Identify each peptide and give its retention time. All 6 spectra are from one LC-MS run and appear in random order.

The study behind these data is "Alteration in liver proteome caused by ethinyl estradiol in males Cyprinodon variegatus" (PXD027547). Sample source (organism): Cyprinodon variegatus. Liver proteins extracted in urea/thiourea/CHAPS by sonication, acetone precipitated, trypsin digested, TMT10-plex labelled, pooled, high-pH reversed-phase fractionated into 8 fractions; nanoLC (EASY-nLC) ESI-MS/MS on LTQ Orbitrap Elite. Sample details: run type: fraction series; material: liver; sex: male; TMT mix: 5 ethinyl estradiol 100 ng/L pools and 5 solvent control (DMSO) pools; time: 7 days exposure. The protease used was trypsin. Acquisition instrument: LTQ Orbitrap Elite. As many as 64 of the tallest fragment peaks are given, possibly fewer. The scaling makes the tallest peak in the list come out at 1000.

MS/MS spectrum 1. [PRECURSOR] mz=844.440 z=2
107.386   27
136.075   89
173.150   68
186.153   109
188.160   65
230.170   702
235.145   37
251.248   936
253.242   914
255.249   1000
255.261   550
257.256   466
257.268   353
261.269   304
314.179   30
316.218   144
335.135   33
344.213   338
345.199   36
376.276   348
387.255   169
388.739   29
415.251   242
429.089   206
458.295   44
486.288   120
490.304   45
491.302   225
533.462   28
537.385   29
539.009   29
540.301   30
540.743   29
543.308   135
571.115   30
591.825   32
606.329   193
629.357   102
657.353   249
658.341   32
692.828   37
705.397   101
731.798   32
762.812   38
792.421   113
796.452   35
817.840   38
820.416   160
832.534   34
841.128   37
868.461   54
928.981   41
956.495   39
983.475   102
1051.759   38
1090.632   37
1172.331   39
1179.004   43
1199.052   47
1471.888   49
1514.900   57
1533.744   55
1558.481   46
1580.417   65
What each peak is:
376.28,y1
491.30,y2
606.33,y3
705.40,y4
868.46,y5
344.21,b1
415.25,b2
486.29,b3
543.31,b4
657.35,b5
820.42,b6
983.48,b7
316.22,a1
387.26,a2
458.30,a3
629.36,a5
792.42,a6
335.14,int. GNY
136.08,Y immonium
230.17,intact tag
Sequence: [TMT6plex]-NAAGNYYVN[Deamidated]DK[TMT6plex] (secure)
tR = 84.6 min

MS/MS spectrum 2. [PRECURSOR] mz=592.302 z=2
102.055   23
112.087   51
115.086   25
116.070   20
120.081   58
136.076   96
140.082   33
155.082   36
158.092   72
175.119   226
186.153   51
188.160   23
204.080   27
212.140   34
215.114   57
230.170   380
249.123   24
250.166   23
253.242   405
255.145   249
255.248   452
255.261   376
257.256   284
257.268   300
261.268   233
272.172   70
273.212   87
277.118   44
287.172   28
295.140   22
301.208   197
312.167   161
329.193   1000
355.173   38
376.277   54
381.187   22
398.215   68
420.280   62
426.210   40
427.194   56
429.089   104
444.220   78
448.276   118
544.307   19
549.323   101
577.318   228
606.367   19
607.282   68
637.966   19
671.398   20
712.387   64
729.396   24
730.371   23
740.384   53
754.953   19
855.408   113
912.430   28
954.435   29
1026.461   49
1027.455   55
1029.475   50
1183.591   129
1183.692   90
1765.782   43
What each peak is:
175.12,y1
272.17,y2
329.19,y3
444.22,y4
607.28,y5
301.21,b1
448.28,b2
577.32,b3
740.38,b4
855.41,b5
912.43,b6
158.09,y1-NH3
255.15,y2-NH3
312.17,y3-NH3
426.21,y4-H2O
427.19,y4-NH3
273.21,a1
420.28,a2
549.32,a3
712.39,a4
1183.59,precursor
155.08,int. GP
249.12,int. FE-CO
277.12,int. FE
102.06,E immonium
112.09,R-NH3 immonium
120.08,F immonium
136.08,Y immonium
230.17,intact tag
Sequence: [TMT6plex]-AFEYN[Deamidated]GPR (secure)
tR = 84.1 min

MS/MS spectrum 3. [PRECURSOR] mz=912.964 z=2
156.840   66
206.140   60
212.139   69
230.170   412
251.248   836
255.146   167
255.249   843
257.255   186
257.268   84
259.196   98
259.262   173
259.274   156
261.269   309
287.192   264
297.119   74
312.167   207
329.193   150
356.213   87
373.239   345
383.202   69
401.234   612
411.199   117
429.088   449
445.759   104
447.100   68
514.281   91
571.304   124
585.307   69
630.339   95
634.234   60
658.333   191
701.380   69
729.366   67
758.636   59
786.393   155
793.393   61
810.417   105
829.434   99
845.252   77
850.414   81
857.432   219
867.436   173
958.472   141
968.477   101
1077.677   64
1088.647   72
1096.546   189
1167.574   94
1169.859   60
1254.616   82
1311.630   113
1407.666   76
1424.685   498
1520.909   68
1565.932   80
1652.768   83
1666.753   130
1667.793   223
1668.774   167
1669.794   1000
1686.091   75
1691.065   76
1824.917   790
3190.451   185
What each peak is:
329.19,y3
585.31,y6
810.42,y8
867.44,y9
968.48,y10
1096.55,y12
1167.57,y13
1254.62,y14
1311.63,y15
1424.69,y16
287.19,b1
401.23,b2
514.28,b3
571.30,b4
658.33,b5
729.37,b6
786.39,b7
857.43,b8
958.47,b9
255.15,y2-NH3
312.17,y3-NH3
383.20,y4-NH3
793.39,y8-NH3
850.41,y9-NH3
1407.67,b14-H2O
259.20,a1
373.24,a2
630.34,a5
701.38,a6
829.43,a8
1824.92,precursor
411.20,int. PQGQ
230.17,intact tag
Sequence: [TMT6plex]-GNP[Oxidation]GSAGATGPQGQAGPR (probable)
tR = 43.6 min

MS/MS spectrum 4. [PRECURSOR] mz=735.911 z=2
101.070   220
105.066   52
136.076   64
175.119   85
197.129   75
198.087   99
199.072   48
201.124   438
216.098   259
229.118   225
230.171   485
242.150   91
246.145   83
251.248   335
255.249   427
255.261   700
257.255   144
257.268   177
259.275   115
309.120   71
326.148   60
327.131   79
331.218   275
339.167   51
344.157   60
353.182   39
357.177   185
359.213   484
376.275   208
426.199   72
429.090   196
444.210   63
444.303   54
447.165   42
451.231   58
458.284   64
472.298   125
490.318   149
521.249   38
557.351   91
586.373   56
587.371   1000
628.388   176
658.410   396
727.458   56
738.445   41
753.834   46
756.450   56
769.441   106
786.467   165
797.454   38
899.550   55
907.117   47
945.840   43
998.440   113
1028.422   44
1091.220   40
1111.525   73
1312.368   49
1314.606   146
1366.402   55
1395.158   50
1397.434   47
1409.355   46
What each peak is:
376.28,y1
490.32,y2
587.37,y3
658.41,y4
786.47,y5
899.55,y6
229.12,b2
357.18,b3
444.21,b4
769.44,y5-NH3
339.17,b3-H2O
426.20,b4-H2O
201.12,a2
326.15,int. QSQ-H2O
344.16,int. QSQ
101.07,Q immonium
230.17,intact tag
Sequence: DLQSQIQAPNK[TMT6plex] (secure)
tR = 88.7 min

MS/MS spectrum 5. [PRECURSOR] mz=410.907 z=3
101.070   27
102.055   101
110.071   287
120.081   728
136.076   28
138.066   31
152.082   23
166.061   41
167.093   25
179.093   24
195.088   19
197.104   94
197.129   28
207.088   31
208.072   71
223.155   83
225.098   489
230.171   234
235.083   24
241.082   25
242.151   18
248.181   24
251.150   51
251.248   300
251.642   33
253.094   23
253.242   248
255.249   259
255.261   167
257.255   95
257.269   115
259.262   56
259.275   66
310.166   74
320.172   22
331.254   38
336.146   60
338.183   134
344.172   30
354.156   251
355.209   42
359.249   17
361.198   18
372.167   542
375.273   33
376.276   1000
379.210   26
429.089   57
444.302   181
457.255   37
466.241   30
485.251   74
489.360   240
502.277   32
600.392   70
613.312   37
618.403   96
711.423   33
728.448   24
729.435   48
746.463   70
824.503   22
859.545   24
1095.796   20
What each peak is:
376.28,y1
489.36,y2
618.40,y3
746.46,y4
859.55,y5
372.17,b3
485.25,b4
613.31,b5
359.25,y1-NH3
600.39,y3-H2O
728.45,y4-H2O
729.44,y4-NH3
354.16,b3-H2O
344.17,a3
457.26,a4
197.10,int. SH-CO
207.09,int. SH-H2O
223.16,int. HI-CO
225.10,int. SH
242.15,int. IQ
251.15,int. HI
320.17,int. SHI-H2O
338.18,int. SHI
379.21,int. HIQ
466.24,int. SHIQ
101.07,Q immonium
102.06,E immonium
110.07,H immonium
120.08,F immonium
230.17,intact tag
Sequence: FSHIQELK[TMT6plex] (secure)
tR = 65.8 min

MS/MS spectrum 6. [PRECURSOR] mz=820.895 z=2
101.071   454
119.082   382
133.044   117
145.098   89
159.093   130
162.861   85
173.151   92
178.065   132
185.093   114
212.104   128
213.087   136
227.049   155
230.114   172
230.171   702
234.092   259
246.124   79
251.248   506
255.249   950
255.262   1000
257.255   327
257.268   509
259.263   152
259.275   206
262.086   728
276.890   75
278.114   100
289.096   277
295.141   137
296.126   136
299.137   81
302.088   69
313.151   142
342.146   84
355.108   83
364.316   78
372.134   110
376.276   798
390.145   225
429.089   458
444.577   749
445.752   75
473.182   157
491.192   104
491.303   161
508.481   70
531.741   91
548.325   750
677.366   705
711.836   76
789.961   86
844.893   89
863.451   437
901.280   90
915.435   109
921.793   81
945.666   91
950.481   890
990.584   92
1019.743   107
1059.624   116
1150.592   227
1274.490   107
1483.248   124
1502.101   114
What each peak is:
376.28,y1
491.30,y2
548.33,y3
677.37,y4
863.45,y5
950.48,y6
1150.59,y8
262.09,b2
390.15,b3
491.19,b4
372.13,b3-H2O
473.18,b4-H2O
234.09,a2
101.07,Q immonium
133.04,C(cam) immonium
159.09,W immonium
230.17,intact tag
Sequence: TC[Carbamidomethyl]QTTVSWEGDK[TMT6plex] (secure)
tR = 81.8 min